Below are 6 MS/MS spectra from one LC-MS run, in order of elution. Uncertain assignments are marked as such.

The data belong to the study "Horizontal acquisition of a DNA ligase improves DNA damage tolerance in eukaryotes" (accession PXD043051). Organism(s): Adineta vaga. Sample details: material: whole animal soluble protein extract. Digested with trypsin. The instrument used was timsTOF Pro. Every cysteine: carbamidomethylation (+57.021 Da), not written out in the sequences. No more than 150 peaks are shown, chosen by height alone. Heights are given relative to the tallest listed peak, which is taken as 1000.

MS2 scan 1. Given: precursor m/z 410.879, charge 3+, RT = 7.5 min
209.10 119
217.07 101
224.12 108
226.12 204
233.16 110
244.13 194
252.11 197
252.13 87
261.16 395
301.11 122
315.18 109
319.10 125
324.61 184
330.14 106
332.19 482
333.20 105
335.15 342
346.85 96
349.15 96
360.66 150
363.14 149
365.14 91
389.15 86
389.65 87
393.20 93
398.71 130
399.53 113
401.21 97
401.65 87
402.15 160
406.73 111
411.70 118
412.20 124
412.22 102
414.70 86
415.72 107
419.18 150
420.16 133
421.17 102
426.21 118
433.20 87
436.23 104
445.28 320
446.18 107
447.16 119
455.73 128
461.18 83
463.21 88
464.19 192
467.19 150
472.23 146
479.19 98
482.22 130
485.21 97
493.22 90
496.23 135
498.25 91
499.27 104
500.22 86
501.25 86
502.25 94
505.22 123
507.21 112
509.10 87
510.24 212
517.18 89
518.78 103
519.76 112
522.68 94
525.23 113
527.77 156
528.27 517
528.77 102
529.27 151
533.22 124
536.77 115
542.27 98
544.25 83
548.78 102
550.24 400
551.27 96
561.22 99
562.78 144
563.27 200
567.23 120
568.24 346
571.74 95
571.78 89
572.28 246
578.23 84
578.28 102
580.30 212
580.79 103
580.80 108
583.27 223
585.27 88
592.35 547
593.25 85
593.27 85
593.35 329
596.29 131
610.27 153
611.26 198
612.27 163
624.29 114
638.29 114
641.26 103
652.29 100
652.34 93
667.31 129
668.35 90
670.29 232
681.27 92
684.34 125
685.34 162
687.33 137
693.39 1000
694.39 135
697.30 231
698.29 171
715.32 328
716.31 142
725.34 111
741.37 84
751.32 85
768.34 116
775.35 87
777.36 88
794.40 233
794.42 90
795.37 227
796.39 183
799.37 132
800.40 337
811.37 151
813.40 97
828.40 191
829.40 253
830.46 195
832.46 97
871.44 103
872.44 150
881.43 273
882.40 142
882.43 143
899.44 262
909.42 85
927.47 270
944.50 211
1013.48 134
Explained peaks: [(261.16, "y2 +NK"), (332.19, "y3 +A"), (445.28, "y4 +I"), (592.35, "y5 +F"), (693.39, "y6 +T"), (830.46, "y7 +H"), (415.72, "y7++"), (944.50, "y8 +N"), (899.44, "b8"), (244.13, "y2-NH3"), (406.73, "y7-H2O++"), (927.47, "y8-NH3"), (527.77, "y9-H2O++"), (528.27, "y9-NH3++"), (768.34, "b7-H2O"), (881.43, "b8-H2O"), (882.40, "b8-NH3"), (871.44, "a8"), (500.22, "internal NHTF"), (528.77, "y9-NH3++ M+1"), (593.35, "y5 M+1"), (694.39, "y6 M+1"), (882.43, "b8-H2O M+1")]
Candidate sequences:
1. SAQNHTFIANK - 99%
Mods: none
Share of listed intensity explained: 27%
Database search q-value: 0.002
Residues whose order the peaks leave open: S1-Q3, N10-K11

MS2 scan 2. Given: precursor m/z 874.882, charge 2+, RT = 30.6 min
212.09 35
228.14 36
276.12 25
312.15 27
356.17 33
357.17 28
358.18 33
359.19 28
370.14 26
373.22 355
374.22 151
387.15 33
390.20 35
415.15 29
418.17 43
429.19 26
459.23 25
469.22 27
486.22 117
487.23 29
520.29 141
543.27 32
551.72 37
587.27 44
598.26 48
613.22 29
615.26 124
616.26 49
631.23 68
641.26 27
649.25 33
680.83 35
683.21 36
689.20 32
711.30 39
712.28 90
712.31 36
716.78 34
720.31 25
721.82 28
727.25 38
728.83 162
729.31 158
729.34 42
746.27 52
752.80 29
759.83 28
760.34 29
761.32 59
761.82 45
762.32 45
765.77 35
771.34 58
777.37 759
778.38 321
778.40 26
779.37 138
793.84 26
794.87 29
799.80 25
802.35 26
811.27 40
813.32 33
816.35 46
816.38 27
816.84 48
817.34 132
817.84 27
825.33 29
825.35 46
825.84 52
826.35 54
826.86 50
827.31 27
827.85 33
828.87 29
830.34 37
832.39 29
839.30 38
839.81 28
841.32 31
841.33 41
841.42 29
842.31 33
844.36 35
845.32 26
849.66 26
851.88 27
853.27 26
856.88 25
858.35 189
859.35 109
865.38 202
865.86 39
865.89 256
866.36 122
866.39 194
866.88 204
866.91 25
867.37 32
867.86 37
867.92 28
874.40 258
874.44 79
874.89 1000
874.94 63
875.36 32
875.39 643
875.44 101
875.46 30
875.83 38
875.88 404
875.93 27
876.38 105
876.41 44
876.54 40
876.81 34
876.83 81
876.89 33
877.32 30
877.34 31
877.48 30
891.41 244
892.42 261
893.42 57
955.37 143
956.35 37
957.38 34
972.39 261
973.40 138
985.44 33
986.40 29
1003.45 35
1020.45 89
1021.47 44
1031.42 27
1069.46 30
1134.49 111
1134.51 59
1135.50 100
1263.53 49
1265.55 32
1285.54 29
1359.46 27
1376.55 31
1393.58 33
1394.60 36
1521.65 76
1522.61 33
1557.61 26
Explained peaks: [(373.22, "y3 +PTR"), (520.29, "y4 +F"), (777.37, "y6 +PC"), (891.41, "y7 +N"), (1020.45, "y8 +E"), (1134.49, "y9 +N"), (1263.53, "y10 +E"), (1521.65, "y12 +EE"), (761.32, "y12++"), (825.35, "y13++ +Q"), (228.14, "b2 +VQ"), (486.22, "b4 +EE"), (615.26, "b5 +E"), (729.31, "b6 +N"), (858.35, "b7 +E"), (972.39, "b8 +N"), (1069.46, "b9 +P"), (1376.55, "b11 +CF"), (760.34, "y6-NH3"), (1003.45, "y8-NH3"), (752.80, "y12-NH3++"), (816.35, "y13-H2O++"), (816.84, "y13-NH3++"), (711.30, "b6-H2O"), (712.28, "b6-NH3"), (841.32, "b7-NH3"), (955.37, "b8-NH3"), (1557.61, "b13-NH3"), (587.27, "a5"), (865.86, "prec-H2O++"), (866.36, "prec-NH3++"), (387.15, "internal QEE"), (374.22, "y3 M+1"), (487.23, "b4 M+1"), (616.26, "b5 M+1"), (712.31, "b6-H2O M+1"), (761.82, "y12++ M+1"), (778.38, "y6 M+1"), (825.84, "y13++ M+1"), (826.35, "y13++ M+2"), (826.86, "y13++ M+3"), (859.35, "b7 M+1"), (892.42, "y7 M+1"), (893.42, "y7 M+2"), (973.40, "b8 M+1"), (1135.50, "y9 M+1")]
Candidate sequences:
1. VQEEENENPCFPTR - 99%
Mods: only the fixed ones
Share of listed intensity explained: 42%
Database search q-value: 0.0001
Residues whose order the peaks leave open: P12-R14

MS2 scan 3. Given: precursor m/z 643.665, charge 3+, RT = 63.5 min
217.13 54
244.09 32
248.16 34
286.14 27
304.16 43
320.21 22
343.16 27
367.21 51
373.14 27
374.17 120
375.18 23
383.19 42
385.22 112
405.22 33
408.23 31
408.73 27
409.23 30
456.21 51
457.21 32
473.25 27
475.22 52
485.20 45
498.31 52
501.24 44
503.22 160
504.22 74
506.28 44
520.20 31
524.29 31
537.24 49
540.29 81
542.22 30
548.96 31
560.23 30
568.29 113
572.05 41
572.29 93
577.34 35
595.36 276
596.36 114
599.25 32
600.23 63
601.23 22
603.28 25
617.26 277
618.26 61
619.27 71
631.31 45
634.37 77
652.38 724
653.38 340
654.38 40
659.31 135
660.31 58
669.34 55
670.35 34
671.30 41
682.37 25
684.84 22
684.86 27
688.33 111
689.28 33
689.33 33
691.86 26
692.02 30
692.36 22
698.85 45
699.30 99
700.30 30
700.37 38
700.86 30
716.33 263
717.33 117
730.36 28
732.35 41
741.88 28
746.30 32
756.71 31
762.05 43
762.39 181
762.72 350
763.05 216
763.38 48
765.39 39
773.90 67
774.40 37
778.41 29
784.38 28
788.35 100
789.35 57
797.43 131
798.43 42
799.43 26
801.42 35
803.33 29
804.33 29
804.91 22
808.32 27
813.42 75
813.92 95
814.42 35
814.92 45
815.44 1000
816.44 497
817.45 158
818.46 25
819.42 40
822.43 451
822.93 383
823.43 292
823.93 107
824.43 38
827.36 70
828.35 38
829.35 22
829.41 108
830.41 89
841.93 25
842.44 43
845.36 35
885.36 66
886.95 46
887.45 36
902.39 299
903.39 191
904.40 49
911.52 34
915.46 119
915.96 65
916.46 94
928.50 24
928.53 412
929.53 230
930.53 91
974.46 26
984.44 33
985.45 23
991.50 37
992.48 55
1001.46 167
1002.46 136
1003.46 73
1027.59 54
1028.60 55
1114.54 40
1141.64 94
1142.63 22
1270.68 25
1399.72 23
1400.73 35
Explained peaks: [(248.16, "y2 +TK"), (385.22, "y3 +H"), (498.31, "y4 +L"), (595.36, "y5 +P"), (652.38, "y6 +G"), (815.44, "y7 +Y"), (408.23, "y7++"), (928.53, "y8 +L"), (1027.59, "y9 +V"), (1141.64, "y10 +N"), (1270.68, "y11 +E"), (1399.72, "y12 +E"), (700.37, "y12++"), (773.90, "y13++ +F"), (822.43, "y14++ +P"), (886.95, "y15++ +E"), (915.46, "y16++ +G"), (286.14, "b3 +VGE"), (383.19, "b4 +P"), (659.31, "b6 +FE"), (788.35, "b7 +E"), (902.39, "b8 +N"), (1001.46, "b9 +V"), (1114.54, "b10 +L"), (367.21, "y3-H2O"), (577.34, "y5-H2O"), (634.37, "y6-H2O"), (797.43, "y7-H2O"), (691.86, "y12-NH3++"), (765.39, "y13-NH3++"), (813.42, "y14-H2O++"), (813.92, "y14-NH3++"), (885.36, "b8-NH3"), (984.44, "b9-NH3"), (631.31, "a6"), (244.09, "internal EN"), (343.16, "internal ENV"), (373.14, "internal EEN"), (374.17, "internal EPF"), (405.22, "internal GPLH"), (503.22, "internal EPFE"), (520.20, "internal FEEN"), (617.26, "internal PFEEN"), (716.33, "internal PFEENV"), (375.18, "internal EPF M+1"), (408.73, "y7++ M+1"), (504.22, "internal EPFE M+1"), (596.36, "y5 M+1"), (618.26, "internal PFEEN M+1"), (653.38, "y6 M+1"), (654.38, "y6 M+2"), (660.31, "b6 M+1"), (692.36, "y12-NH3++ M+1"), (700.86, "y12++ M+1"), (717.33, "internal PFEENV M+1"), (774.40, "y13++ M+1"), (789.35, "b7 M+1"), (798.43, "y7-H2O M+1"), (799.43, "y7-H2O M+2"), (814.42, "y14-NH3++ M+1"), (814.92, "y14-NH3++ M+2"), (816.44, "y7 M+1"), (817.45, "y7 M+2"), (818.46, "y7 M+3"), (822.93, "y14++ M+1"), (823.43, "y14++ M+2"), (823.93, "y14++ M+3"), (887.45, "y15++ M+1"), (903.39, "b8 M+1"), (904.40, "b8 M+2"), (929.53, "y8 M+1"), (930.53, "y8 M+2"), (985.45, "b9-NH3 M+1"), (1002.46, "b9 M+1"), (1003.46, "b9 M+2"), (1400.73, "y12 M+1")]
Candidate sequences:
1. VGEPFEENVLYGPLHTK - 99%
Mods: none
Share of listed intensity explained: 71%
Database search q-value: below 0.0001
Residues whose order the peaks leave open: T16-K17

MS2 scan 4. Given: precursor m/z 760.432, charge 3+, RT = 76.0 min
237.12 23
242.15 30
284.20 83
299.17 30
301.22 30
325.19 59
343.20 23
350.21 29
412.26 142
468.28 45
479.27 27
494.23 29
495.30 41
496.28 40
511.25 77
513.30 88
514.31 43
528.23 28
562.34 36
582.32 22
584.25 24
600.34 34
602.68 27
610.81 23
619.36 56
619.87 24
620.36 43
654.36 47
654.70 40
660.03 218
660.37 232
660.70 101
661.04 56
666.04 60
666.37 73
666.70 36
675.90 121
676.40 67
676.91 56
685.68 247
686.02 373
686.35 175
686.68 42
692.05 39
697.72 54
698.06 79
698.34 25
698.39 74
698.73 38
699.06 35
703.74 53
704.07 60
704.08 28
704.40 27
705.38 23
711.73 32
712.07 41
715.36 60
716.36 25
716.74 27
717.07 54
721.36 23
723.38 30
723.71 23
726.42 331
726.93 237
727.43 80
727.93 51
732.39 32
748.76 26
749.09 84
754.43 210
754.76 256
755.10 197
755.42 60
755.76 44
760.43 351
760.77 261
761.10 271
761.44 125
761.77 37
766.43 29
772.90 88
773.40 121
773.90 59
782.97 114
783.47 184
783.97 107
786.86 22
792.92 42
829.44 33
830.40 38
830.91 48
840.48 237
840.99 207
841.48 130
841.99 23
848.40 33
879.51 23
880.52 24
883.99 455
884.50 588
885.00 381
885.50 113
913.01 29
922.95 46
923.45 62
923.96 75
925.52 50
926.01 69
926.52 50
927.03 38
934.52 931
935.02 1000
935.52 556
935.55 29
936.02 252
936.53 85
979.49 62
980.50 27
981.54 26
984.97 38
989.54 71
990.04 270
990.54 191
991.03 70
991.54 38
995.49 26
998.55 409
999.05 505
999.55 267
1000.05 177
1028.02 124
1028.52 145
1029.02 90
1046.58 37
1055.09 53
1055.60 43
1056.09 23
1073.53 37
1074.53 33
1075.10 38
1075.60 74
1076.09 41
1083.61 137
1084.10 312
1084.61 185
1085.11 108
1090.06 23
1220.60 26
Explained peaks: [(783.47, "y6"), (562.34, "y9++ +NLL"), (619.36, "y10++ +N"), (675.90, "y11++ +L"), (726.42, "y12++ +T"), (782.97, "y13++ +L"), (840.48, "y14++ +D"), (934.52, "y16++ +TS"), (998.55, "y17++ +Q"), (666.04, "y17+++"), (1055.09, "y18++ +I"), (1083.61, "y19++ +G"), (284.20, "b3 +LGI"), (412.26, "b4 +Q"), (513.30, "b5 +T"), (600.34, "b6 +S"), (715.36, "b7 +D"), (883.99, "b16++"), (766.43, "y6-NH3"), (879.51, "y7-NH3"), (925.52, "y16-H2O++"), (926.01, "y16-NH3++"), (989.54, "y17-H2O++"), (990.04, "y17-NH3++"), (1046.58, "y18-NH3++"), (1075.10, "y19-NH3++"), (495.30, "b5-H2O"), (496.28, "b5-NH3"), (582.32, "b6-H2O"), (698.34, "b7-NH3"), (754.43, "prec-H2O+++"), (760.43, "prec+++"), (242.15, "internal IQ"), (299.17, "internal GIQ"), (619.87, "y10++ M+1"), (666.37, "y17+++ M+1"), (666.70, "y17+++ M+2"), (676.40, "y11++ M+1"), (676.91, "y11++ M+2"), (716.36, "b7 M+1"), (726.93, "y12++ M+1"), (727.43, "y12++ M+2"), (754.76, "prec-H2O+++ M+1"), (755.10, "prec-H2O+++ M+2"), (760.77, "prec+++ M+1"), (761.10, "prec+++ M+2"), (761.44, "prec+++ M+3"), (840.99, "y14++ M+1"), (841.48, "y14++ M+2"), (841.99, "y14++ M+3"), (880.52, "y7-NH3 M+1"), (884.50, "b16++ M+1"), (885.00, "b16++ M+2"), (885.50, "b16++ M+3"), (926.52, "y16-NH3++ M+1"), (927.03, "y16-NH3++ M+2"), (935.02, "y16++ M+1"), (935.52, "y16++ M+2"), (936.02, "y16++ M+3"), (990.54, "y17-NH3++ M+1"), (991.03, "y17-NH3++ M+2"), (991.54, "y17-NH3++ M+3"), (999.05, "y17++ M+1"), (999.55, "y17++ M+2"), (1000.05, "y17++ M+3"), (1055.60, "y18++ M+1"), (1056.09, "y18++ M+2"), (1075.60, "y19-NH3++ M+1"), (1076.09, "y19-NH3++ M+2"), (1084.10, "y19++ M+1"), (1084.61, "y19++ M+2"), (1085.11, "y19++ M+3")]
Candidate sequences:
1. LGIQTSDLTLNNLLNRPIQR - 99%
Mods: none
Share of listed intensity explained: 72%
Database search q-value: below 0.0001
Residues whose order the peaks leave open: N12-L14, N15-R16, P17-R20

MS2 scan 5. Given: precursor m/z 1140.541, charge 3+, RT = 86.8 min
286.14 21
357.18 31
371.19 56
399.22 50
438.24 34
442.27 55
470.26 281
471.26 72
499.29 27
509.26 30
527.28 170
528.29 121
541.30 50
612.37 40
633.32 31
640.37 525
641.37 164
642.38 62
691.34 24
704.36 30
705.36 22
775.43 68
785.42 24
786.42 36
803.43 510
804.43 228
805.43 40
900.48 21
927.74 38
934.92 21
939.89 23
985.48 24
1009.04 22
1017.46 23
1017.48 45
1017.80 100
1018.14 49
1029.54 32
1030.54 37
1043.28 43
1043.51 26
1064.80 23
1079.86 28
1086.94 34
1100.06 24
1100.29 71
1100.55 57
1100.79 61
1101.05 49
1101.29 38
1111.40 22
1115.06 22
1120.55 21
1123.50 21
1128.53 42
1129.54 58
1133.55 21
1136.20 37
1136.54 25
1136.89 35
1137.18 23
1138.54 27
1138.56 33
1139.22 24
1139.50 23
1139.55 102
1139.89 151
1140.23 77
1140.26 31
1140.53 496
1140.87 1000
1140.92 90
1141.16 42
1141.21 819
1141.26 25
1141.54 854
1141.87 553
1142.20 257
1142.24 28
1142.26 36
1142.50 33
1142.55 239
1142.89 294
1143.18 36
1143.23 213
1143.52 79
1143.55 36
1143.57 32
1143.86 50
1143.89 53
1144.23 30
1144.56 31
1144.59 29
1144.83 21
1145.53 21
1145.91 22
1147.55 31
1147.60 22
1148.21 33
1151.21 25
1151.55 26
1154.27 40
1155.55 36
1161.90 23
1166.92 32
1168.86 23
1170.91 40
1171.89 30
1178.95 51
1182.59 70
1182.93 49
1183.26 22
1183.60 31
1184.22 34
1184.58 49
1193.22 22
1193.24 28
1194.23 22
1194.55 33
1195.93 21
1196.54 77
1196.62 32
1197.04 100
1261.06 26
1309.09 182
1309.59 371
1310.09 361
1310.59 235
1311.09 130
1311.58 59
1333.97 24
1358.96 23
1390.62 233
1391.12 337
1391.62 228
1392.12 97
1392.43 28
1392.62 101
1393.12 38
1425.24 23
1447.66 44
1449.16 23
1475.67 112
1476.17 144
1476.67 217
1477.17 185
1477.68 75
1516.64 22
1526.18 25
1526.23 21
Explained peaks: [(1309.09, "y22++"), (1390.62, "y23++ +Y"), (1475.67, "y25++ +GI"), (371.19, "b4"), (470.26, "b5 +V"), (527.28, "b6 +G"), (640.37, "b7 +I"), (803.43, "b8 +Y"), (900.48, "b9 +P"), (1029.54, "b10 +E"), (785.42, "b8-H2O"), (442.27, "a5"), (612.37, "a7"), (775.43, "a8"), (1140.53, "prec+++"), (399.22, "internal DALV"), (471.26, "b5 M+1"), (641.37, "b7 M+1"), (642.38, "b7 M+2"), (804.43, "b8 M+1"), (805.43, "b8 M+2"), (1030.54, "b10 M+1"), (1140.87, "prec+++ M+1"), (1141.21, "prec+++ M+2"), (1141.54, "prec+++ M+3"), (1309.59, "y22++ M+1"), (1310.09, "y22++ M+2"), (1310.59, "y22++ M+3"), (1391.12, "y23++ M+1"), (1391.62, "y23++ M+2"), (1392.12, "y23++ M+3"), (1476.17, "y25++ M+1"), (1476.67, "y25++ M+2"), (1477.17, "y25++ M+3")]
Candidate sequences:
1. ADALVGIYPEPGDCITSHCLTLDLNQFDER - 60%

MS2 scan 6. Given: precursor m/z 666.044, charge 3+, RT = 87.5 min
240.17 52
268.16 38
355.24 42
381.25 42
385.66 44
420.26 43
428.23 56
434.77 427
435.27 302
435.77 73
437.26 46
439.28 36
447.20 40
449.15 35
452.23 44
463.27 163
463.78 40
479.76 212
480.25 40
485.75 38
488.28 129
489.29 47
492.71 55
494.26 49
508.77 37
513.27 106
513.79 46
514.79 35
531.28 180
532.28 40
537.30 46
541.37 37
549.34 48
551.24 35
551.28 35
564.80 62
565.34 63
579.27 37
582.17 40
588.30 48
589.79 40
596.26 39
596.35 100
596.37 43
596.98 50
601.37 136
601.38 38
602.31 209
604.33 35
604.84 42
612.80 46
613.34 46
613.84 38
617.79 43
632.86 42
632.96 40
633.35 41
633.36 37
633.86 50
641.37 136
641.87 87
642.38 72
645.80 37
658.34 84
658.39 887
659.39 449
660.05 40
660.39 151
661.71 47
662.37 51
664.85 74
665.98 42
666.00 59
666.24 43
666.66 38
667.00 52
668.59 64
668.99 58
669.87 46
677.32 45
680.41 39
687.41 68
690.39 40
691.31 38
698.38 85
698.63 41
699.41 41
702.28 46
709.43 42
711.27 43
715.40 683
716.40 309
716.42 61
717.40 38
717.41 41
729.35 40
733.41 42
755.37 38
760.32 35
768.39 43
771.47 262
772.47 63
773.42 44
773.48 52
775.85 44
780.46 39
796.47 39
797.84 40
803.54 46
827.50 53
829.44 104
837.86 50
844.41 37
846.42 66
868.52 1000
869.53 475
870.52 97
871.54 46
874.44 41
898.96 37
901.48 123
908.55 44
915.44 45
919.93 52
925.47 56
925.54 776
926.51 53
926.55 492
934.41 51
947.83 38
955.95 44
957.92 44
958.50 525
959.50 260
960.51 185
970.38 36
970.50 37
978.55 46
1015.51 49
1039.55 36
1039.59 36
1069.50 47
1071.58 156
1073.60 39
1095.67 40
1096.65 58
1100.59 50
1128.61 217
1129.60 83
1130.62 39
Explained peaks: [(488.28, "y4"), (601.37, "y5 +L"), (658.39, "y6 +G"), (771.47, "y7 +I"), (868.52, "y8 +P"), (434.77, "y8++"), (925.54, "y9 +G"), (463.27, "y9++"), (641.37, "y12++ +WGL"), (531.28, "b5"), (602.31, "b6 +A"), (715.40, "b7 +I"), (901.48, "b8 +W"), (958.50, "b9 +G"), (479.76, "b9++"), (1071.58, "b10 +L"), (1128.61, "b11 +G"), (564.80, "b11++"), (613.34, "b12++ +P"), (669.87, "b13++ +I"), (698.38, "b14++ +G"), (632.86, "y12-NH3++"), (513.27, "b5-H2O"), (604.33, "b12-H2O++"), (660.05, "prec-H2O+++"), (268.16, "internal LGP"), (381.25, "internal LGPI"), (463.78, "y9++ M+1"), (480.25, "b9++ M+1"), (489.29, "y4 M+1"), (532.28, "b5 M+1"), (613.84, "b12++ M+1"), (633.36, "y12-NH3++ M+1"), (641.87, "y12++ M+1"), (659.39, "y6 M+1"), (660.39, "y6 M+2"), (716.40, "b7 M+1"), (717.40, "b7 M+2"), (772.47, "y7 M+1"), (773.48, "y7 M+2"), (869.53, "y8 M+1"), (870.52, "y8 M+2"), (926.55, "y9 M+1"), (959.50, "b9 M+1"), (960.51, "b9 M+2"), (1129.60, "b11 M+1")]
Candidate sequences:
1. KDSTVAIWGLGPIGLLEAR - 99%
Mods: none
Share of listed intensity explained: 66%
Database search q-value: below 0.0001
Residues whose order the peaks leave open: K1-V5, L16-R19